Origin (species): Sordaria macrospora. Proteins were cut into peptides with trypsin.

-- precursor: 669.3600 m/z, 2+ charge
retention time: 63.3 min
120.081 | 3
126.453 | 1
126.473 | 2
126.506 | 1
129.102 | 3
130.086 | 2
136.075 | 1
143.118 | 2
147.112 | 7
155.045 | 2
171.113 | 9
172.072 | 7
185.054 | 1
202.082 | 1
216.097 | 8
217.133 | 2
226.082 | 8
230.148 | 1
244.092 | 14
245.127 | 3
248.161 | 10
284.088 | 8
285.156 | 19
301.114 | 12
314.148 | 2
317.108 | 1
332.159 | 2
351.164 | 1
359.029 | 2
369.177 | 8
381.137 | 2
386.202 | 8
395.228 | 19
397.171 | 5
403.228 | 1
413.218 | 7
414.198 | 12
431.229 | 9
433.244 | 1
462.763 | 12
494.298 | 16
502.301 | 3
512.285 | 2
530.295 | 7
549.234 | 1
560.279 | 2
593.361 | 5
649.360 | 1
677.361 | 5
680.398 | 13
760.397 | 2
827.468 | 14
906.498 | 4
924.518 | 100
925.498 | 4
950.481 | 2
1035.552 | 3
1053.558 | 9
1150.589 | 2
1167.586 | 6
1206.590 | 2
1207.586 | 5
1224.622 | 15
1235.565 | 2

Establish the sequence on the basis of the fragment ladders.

Taking the precursor at m/z 669.3600 with its charge of 2+, we get a neutral mass of 1336.705 Da.

y series, reading in from the C-terminus, initial value water plus a proton (19.018):
y1 147.112: +128.094 = K
y2 248.161: +101.049 = T
y3 395.228: +147.067 = F
y4 494.298: +99.070 = V
y5 593.361: +99.063 = V
y6 680.398: +87.037 = S
y7 827.468: +147.070 = F
y8 924.518: +97.050 = P
y9 1053.558: +129.040 = E
y11 1224.622: +171.064 = a gap that may be G + N (this step gives no order)
From the last y ion to the intact peptide (MH+): 113.09 = L/I

The b series goes from the N-terminus, and its starting value is a proton (1.007):
b2 171.113: +170.106 = a gap that may be A + V, or G + L/I (this step gives no order)
b3 285.156: +114.043 = N
b4 414.198: +129.042 = E

The complement of y 1224.622 lies 57.02 from b 171.113: G

The spectrum matches IGNEPFSVVFTK, whose calculated mass is 1336.703 Da. Telling L from I takes more than these masses.

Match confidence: firm, 99%
What each peak is: y1 (147.11) | y2 (248.16) | y3 (395.23) | y4 (494.30) | y5 (593.36) | y6 (680.40) | y7 (827.47) | y8 (924.52) | y8++ (462.76) | y9 (1053.56) | y11 (1224.62) | b2 (171.11) | b3 (285.16) | b4 (414.20) | y1-H2O (129.10) | y1-NH3 (130.09) | y2-H2O (230.15) | y8-H2O (906.50) | y9-H2O (1035.55) | y10-NH3 (1150.59) | y11-NH3 (1207.59) | b4-NH3 (397.17) | a2 (143.12) | a4 (386.20) | internal-GN (172.07) | internal-NE-CO (216.10) | internal-PF-CO (217.13) | internal-NE-H2O (226.08) | internal-NE (244.09) | internal-PF (245.13) | internal-GNE (301.11) | internal-PFS-H2O (314.15) | internal-PFS (332.16) | internal-PFSV (431.23) | internal-FSVV (433.24) | internal-PFSVV (530.30) | internal-PFSVVF (677.36) | imm. F (120.08)